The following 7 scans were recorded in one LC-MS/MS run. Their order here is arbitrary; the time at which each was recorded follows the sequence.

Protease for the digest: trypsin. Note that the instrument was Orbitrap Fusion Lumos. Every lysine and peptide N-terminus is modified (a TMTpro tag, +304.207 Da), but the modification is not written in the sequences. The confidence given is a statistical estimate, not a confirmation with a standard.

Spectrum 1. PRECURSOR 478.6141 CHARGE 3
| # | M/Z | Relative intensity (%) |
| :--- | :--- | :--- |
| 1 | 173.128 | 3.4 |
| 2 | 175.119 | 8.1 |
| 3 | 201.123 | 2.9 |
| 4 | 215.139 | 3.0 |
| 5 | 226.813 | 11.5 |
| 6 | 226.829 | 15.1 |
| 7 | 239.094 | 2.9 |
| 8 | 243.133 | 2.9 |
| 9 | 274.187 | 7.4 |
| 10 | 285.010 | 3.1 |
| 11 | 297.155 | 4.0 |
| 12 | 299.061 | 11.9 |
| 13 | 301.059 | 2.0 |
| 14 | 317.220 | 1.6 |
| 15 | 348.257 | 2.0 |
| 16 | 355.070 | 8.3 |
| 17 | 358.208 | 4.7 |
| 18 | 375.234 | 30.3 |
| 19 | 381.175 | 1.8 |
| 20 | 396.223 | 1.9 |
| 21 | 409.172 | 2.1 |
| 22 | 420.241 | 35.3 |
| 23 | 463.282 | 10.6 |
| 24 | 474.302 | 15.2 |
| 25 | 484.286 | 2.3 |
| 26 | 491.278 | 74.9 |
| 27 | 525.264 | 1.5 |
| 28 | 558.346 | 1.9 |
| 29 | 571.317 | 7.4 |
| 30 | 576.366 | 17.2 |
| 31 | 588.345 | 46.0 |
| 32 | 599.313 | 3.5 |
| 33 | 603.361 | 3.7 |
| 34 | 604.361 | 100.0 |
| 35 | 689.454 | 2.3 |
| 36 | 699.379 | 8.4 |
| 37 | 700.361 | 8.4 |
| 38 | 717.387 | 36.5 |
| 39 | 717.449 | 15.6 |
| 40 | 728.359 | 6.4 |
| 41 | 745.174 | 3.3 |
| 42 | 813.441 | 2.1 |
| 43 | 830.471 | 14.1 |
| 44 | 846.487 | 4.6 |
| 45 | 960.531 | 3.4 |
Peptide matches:
1) DALLENVTVR, probability 99%
Ions assigned:
  604.361 b3
  491.278 b2
  588.345 y5
  717.387 y6
  420.241 b1
  375.234 y3
  576.366 a3
  717.449 b4
  474.302 y4
  830.471 y7
  463.282 a2
  700.361 y6-NH3
  699.379 y6-H2O
  175.119 y1
  571.317 y5-NH3
  274.187 y2
  358.208 y3-NH3
  846.487 b5
  960.531 b6
  173.128 int. VT-CO
  215.139 int. LE-CO
  201.123 int. VT
  243.133 int. LE
  689.454 a4
  813.441 y7-NH3
RT (min): 66.3

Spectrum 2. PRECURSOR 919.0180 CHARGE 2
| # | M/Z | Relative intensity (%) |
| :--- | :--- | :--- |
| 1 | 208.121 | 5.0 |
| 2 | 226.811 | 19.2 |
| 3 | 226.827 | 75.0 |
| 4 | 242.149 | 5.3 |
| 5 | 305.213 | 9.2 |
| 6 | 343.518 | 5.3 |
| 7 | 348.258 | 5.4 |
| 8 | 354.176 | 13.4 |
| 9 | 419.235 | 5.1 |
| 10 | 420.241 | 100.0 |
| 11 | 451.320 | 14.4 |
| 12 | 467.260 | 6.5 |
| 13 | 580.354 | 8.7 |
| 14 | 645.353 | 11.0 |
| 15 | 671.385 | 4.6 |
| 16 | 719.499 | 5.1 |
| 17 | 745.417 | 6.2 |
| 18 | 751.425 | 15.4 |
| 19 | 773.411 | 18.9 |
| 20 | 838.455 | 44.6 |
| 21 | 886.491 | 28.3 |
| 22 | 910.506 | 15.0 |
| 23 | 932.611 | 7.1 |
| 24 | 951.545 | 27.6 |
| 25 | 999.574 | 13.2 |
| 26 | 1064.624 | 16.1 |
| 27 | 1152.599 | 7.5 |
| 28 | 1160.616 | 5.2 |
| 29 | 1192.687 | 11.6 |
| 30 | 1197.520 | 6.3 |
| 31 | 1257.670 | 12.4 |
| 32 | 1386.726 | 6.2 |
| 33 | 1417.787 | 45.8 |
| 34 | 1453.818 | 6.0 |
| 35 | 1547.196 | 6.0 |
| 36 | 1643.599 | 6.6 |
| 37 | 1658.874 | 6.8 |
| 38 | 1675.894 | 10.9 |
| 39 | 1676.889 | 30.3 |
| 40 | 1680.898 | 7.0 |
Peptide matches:
1) DPQQIISGNEK, probability 99%
Ions assigned:
  420.241 b1
  1417.787 y10
  838.455 y5
  886.491 b5
  951.545 y6
  773.411 b4
  1064.624 y7
  751.425 y4
  910.506 precursor-NH3 2+
  451.320 y1
  354.176 int. PQQ
  999.574 b6
  1257.670 b9
  1192.687 y8
  645.353 b3
  305.213 intact tag
  580.354 y2
  467.260 int. PQQI
  1386.726 b10
  745.417 a4
  242.149 int. QI
RT (min): 57.0

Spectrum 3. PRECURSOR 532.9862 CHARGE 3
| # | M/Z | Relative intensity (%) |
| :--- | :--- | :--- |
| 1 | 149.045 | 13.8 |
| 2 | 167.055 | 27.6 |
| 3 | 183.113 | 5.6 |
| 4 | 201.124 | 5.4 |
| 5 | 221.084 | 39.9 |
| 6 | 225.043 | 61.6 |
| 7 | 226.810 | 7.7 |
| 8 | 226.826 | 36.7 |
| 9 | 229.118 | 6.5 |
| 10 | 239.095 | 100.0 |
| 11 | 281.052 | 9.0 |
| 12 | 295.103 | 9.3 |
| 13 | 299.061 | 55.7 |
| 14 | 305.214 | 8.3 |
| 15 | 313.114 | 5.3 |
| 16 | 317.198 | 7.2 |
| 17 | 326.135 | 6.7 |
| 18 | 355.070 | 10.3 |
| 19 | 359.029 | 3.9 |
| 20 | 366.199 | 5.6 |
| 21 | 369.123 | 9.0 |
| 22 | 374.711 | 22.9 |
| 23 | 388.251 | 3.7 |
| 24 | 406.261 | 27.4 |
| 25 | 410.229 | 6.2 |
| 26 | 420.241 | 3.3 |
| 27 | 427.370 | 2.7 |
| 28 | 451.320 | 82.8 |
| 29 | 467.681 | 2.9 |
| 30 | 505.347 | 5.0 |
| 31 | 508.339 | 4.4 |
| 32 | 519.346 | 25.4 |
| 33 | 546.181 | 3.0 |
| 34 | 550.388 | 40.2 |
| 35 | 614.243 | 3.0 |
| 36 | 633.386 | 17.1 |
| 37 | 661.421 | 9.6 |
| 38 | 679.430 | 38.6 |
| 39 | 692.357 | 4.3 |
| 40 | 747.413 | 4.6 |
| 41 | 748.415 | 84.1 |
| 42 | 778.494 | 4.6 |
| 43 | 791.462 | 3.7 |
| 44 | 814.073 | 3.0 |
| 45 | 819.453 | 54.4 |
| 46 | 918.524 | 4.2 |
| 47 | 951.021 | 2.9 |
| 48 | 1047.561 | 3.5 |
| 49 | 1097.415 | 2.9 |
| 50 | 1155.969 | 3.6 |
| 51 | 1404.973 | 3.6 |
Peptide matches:
1) TLNDAVEVK, probability 99%
Ions assigned:
  748.415 b4
  451.320 y1
  819.453 b5
  550.388 y2
  679.430 y3
  406.261 b1
  519.346 b2
  633.386 b3
  661.421 y3-H2O
  305.214 intact tag
  229.118 int. VE
  201.124 int. VE-CO
  778.494 y4
  918.524 b6
  791.462 a5
  1047.561 b7
RT (min): 58.7

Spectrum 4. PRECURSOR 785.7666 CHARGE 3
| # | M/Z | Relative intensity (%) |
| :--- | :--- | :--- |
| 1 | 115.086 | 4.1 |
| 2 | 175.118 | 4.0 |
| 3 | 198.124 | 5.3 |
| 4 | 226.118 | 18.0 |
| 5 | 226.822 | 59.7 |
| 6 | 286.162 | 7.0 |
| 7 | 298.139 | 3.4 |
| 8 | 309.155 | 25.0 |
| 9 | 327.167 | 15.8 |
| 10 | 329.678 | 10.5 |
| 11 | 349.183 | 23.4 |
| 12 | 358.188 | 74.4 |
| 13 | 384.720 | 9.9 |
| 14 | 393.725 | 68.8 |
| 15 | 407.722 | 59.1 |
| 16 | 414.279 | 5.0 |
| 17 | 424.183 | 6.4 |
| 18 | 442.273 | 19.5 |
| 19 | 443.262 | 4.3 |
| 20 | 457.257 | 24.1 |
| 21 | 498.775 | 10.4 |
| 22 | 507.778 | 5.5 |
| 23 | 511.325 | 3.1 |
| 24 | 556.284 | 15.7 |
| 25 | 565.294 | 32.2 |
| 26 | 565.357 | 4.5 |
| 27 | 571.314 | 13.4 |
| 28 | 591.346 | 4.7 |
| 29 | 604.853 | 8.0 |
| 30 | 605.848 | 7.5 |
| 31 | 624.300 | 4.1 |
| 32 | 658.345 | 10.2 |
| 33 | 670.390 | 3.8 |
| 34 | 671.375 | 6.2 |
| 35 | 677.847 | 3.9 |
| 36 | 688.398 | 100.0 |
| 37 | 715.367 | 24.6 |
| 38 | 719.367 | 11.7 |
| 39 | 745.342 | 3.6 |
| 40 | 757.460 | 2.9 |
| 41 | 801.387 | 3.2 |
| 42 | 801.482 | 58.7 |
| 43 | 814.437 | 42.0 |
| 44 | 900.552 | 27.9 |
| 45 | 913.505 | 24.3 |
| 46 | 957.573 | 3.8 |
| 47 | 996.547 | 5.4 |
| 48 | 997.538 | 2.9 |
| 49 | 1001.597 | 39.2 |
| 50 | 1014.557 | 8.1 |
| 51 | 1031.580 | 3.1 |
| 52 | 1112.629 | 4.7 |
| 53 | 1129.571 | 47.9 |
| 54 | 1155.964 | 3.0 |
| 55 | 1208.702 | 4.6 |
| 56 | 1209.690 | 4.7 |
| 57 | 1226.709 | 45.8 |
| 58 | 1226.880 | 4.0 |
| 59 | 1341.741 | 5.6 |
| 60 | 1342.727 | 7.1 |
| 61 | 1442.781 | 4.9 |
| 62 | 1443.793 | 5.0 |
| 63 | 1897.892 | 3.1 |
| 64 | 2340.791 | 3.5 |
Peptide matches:
1) HESGVVTDPQTVLPTTTLR, probability 99%
Ions assigned:
  688.398 y6
  358.188 b4 2+
  407.722 b5 2+
  801.482 y7
  1129.571 b8
  1226.709 y11
  814.437 b5
  1001.597 y9
  565.294 b8 2+
  900.552 y8
  309.155 int. PQT-H2O
  715.367 b4
  913.505 b6
  457.257 b6 2+
  349.183 b4-H2O 2+
  442.273 b1
  226.118 int. PQ
  327.167 int. PQT
  556.284 b8-H2O 2+
  571.314 b2
  719.367 b11-H2O 2+
  329.678 b3 2+
  498.775 b7-H2O 2+
  658.345 b3
  1014.557 b7
  604.853 y11-H2O 2+
  286.162 b2 2+
  671.375 y12 2+
  1341.741 y12
  507.778 b7 2+
  996.547 b7-H2O
  198.124 int. PQ-CO
  1443.793 y13 M+1
  414.279 a1
  1442.781 y13
  1209.690 y11-NH3
  1112.629 y10-NH3
  591.346 y5
  1208.702 y11-H2O
  175.118 y1
  677.847 b10 2+
  670.390 y6-H2O
RT (min): 62.4

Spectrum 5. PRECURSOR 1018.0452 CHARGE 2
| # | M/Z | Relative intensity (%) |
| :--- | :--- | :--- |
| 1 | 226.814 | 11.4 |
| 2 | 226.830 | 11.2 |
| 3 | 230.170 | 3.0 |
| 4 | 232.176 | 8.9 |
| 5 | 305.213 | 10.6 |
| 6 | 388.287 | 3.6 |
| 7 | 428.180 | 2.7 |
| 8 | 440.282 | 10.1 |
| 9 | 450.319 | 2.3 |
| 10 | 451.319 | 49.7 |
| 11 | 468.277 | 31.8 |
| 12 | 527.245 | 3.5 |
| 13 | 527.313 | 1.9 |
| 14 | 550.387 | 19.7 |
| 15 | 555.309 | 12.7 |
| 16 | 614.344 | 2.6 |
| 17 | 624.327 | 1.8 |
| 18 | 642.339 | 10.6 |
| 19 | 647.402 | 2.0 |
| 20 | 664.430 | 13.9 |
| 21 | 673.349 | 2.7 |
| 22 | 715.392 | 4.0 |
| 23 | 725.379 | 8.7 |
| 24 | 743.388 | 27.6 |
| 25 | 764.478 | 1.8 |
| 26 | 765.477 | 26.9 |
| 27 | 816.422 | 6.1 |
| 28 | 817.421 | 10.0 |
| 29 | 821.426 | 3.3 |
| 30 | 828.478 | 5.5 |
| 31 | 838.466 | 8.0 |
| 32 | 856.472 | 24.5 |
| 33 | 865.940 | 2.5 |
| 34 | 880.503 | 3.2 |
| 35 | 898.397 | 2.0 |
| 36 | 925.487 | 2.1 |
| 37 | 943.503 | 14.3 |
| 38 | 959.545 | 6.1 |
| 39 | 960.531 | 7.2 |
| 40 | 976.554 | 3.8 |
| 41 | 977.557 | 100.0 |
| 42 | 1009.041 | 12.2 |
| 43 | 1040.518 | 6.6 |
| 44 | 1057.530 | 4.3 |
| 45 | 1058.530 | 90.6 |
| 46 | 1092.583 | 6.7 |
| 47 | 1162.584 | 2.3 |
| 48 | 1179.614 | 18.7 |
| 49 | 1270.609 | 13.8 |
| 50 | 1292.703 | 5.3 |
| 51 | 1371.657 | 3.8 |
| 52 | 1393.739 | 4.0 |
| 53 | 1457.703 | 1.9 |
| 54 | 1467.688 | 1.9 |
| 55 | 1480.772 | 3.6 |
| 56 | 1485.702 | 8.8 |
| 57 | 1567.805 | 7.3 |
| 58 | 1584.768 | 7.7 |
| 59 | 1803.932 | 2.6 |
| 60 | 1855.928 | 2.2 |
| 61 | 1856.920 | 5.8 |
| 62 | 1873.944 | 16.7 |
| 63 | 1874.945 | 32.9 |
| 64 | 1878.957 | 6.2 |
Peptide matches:
1) YSSTISDPDTNVK, probability 99%
Ions assigned:
  977.557 y6
  1058.530 b7
  451.319 y1
  468.277 b1
  743.388 b4
  765.477 y4
  856.472 b5
  550.387 y2
  1179.614 y8
  943.503 b6
  664.430 y3
  1270.609 b9
  555.309 b2
  1009.041 precursor-H2O 2+
  642.339 b3
  305.213 intact tag
  440.282 a1
  1485.702 b11
  725.379 b4-H2O
  838.466 b5-H2O
  1584.768 b12
  1567.805 y12
  960.531 y6-NH3
  1092.583 y7
  1040.518 b7-H2O
  959.545 y6-H2O
  828.478 a5
  1292.703 y9
  715.392 a4
  1393.739 y10
  1371.657 b10
  1480.772 y11
  527.245 int. PDTNV
  880.503 y5
  428.180 int. PDTN
  614.344 a3
  1162.584 y8-NH3
  925.487 b6-H2O
  647.402 y3-NH3
  527.313 a2
  1457.703 a11
  1467.688 b11-H2O
  624.327 b3-H2O
RT (min): 53.2

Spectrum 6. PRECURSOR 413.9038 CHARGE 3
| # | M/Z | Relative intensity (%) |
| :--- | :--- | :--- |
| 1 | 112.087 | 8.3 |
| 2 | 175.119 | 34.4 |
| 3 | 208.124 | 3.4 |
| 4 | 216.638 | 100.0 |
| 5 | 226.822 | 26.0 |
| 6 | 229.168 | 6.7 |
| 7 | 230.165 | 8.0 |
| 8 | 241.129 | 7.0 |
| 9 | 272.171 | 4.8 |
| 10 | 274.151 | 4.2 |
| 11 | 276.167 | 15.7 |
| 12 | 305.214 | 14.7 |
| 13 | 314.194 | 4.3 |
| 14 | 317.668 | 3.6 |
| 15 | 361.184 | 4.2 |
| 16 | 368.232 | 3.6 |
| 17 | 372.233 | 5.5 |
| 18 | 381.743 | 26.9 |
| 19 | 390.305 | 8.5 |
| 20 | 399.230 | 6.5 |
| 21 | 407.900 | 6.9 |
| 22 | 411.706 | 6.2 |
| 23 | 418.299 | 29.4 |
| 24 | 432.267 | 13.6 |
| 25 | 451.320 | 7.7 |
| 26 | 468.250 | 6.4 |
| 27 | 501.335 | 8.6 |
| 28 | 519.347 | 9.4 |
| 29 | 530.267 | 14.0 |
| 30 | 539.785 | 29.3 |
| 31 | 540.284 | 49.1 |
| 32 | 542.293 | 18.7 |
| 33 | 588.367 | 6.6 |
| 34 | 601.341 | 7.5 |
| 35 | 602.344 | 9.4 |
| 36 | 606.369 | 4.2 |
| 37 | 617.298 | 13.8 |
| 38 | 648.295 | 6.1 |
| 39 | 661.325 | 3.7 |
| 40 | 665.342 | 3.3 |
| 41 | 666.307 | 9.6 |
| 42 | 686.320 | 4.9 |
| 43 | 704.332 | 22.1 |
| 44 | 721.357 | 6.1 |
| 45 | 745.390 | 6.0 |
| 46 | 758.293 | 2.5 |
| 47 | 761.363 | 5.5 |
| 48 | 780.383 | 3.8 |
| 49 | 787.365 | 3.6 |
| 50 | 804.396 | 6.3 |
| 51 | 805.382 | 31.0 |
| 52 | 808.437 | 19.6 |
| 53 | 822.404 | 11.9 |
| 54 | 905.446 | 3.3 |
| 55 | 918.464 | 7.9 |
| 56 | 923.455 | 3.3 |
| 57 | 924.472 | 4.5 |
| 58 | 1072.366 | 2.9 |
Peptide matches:
1) LTSSDTRR, probability 99%
Ions assigned:
  216.638 y3 2+
  175.119 y1
  805.382 y7-NH3
  418.299 b1
  704.332 y6-NH3
  808.437 b5
  305.214 intact tag
  530.267 y4-NH3
  617.298 y5-NH3
  432.267 y3
  822.404 y7
  519.347 b2
  501.335 b2-H2O
  390.305 a1
  112.087 R-NH3 immonium
  407.900 precursor-H2O 3+
  588.367 b3-H2O
  804.396 y7-H2O
  411.706 y7 2+
  721.357 y6
  314.194 y2-NH3
  274.151 y4 2+
  361.184 y6 2+
  317.668 y5 2+
  208.124 y3-NH3 2+
RT (min): 27.6

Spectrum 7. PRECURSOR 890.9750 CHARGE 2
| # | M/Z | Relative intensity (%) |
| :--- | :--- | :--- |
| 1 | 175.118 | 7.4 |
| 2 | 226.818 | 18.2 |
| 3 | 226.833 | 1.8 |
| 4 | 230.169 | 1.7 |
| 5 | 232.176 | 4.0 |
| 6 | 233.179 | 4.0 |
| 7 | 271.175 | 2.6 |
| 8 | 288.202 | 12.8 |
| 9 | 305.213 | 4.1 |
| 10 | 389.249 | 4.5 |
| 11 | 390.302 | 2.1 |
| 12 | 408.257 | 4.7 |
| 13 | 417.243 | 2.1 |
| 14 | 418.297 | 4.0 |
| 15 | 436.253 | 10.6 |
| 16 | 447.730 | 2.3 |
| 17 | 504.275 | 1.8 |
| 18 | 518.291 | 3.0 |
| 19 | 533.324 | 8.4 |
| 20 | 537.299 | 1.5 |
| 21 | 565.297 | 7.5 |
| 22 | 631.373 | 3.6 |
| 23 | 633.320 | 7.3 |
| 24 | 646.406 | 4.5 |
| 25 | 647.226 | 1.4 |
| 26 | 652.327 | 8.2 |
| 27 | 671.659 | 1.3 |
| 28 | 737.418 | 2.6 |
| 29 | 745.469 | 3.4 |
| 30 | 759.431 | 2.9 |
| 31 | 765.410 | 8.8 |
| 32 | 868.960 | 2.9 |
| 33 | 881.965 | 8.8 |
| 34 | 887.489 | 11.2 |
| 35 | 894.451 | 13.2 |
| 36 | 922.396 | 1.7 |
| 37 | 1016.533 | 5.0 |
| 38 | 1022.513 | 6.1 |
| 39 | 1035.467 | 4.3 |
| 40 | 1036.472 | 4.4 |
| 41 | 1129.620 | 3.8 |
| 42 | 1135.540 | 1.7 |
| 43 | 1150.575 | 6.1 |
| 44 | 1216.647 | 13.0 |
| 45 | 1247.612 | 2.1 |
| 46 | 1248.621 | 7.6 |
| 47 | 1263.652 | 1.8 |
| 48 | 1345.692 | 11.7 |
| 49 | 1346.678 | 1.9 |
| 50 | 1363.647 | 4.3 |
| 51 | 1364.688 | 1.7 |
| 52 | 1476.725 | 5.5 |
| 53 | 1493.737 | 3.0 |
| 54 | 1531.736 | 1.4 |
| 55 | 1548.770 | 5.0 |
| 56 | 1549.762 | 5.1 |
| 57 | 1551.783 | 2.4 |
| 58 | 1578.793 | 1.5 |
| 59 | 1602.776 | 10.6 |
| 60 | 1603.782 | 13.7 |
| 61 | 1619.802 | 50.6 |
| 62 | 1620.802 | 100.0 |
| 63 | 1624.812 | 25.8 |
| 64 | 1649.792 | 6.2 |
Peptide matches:
1) MESIEQQLTELR, probability 99%
Ions assigned:
  894.451 b5
  1216.647 y10
  288.202 y2
  1345.692 y11
  887.489 y7
  436.253 b1
  765.410 b4
  881.965 precursor-H2O 2+
  652.327 b3
  565.297 b2
  175.118 y1
  1150.575 b7
  1022.513 b6
  1476.725 b10-NH3
  1016.533 y8
  408.257 a1
  305.213 intact tag
  1129.620 y9
  631.373 y5
  1493.737 b10
  518.291 y4
  759.431 y6
  271.175 y2-NH3
  737.418 a4
  417.243 y3
  1346.678 b9-H2O
  1263.652 b8
  1364.688 b9
  537.299 a2
RT (min): 82.4